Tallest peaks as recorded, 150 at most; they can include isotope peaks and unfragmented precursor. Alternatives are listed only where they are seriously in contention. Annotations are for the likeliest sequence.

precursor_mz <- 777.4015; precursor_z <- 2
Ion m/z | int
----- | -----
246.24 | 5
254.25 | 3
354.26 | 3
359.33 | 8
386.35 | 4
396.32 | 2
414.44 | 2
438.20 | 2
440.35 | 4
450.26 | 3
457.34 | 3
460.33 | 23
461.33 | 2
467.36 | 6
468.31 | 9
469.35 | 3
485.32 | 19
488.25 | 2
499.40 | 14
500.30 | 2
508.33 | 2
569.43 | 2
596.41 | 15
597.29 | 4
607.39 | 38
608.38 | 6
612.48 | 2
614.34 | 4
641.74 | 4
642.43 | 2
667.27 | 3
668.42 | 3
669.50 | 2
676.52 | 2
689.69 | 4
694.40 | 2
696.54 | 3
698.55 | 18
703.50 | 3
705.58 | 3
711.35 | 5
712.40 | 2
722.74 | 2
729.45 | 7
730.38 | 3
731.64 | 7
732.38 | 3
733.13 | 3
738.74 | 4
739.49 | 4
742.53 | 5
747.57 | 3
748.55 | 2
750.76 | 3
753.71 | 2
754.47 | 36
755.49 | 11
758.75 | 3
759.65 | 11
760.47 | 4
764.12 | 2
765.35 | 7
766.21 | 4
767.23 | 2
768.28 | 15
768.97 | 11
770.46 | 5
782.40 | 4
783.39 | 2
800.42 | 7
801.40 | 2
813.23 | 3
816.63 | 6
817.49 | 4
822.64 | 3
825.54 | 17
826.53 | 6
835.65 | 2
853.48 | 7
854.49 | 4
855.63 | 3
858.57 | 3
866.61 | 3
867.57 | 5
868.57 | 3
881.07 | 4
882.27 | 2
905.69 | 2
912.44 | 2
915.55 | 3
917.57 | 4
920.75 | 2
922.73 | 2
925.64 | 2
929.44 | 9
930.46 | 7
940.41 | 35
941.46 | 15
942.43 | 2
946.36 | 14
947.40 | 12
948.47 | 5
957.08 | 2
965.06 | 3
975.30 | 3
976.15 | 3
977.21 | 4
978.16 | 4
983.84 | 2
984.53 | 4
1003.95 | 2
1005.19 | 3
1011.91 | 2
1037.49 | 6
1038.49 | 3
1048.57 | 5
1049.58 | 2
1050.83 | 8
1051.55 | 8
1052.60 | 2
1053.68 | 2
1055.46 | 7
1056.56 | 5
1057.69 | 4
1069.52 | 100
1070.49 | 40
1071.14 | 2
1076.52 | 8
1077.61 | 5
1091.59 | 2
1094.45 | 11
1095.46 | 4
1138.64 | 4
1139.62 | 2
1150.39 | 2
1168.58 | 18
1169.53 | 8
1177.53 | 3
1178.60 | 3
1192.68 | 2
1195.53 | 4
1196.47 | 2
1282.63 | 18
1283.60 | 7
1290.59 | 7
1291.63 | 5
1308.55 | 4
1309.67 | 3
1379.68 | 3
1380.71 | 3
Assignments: y2 (246.24), y3 (359.33), a5 (457.34), y4 (460.33), y4 13C (461.33), b5-NH3 (468.31), b5-NH3 13C (469.35), b5 (485.32), b6-H2O (596.41), y5 (607.39), y5 13C (608.38), b6 (614.34), y12²⁺ (698.55), b7-H2O (711.35), b7 (729.45), b7 13C (730.38), y6 (754.47), y6 13C (755.49), p-H2O²⁺ (768.28), b8-H2O (782.40), b8 (800.42), b8 13C (801.40), y7 (825.54), y7 13C (826.53), b9-H2O (929.44), y8 (940.41), y8 13C (941.46), y9-H2O (1051.55), y9-H2O 13C (1052.60), y9 (1069.52), y9 13C (1070.49), b10-H2O (1076.52), b10 (1094.45), b10 13C (1095.46), y10 (1168.58), y10 13C (1169.53), b11-H2O (1177.53), b11-NH3 (1178.60), b11 (1195.53), b11 13C (1196.47), y11 (1282.63), y11 13C (1283.60), b12-H2O (1290.59), b12 (1308.55), b12 13C (1309.67), b13 (1379.68), b13 13C (1380.71)
First choice: ASINVEDAFFTLAR
Confidence: 0.99
Molecular formula: C70H108N18O22
Precursor mass error: -0.1 ppm
Bonds covered: 12 of 13
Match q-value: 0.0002
Observed mass: 1552.788 Da
Residues whose order the peaks leave open: A1-S2

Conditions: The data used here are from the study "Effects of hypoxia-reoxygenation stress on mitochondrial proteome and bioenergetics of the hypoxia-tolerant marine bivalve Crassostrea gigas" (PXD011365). The sample was obtained from Magallana gigas. Sample details: material: gill mitochondria; extract: phosphoprotein-enriched mitochondrial proteins. The enzyme used for digestion was trypsin. Low-resolution MS/MS; allow 0.5 m/z on fragment masses.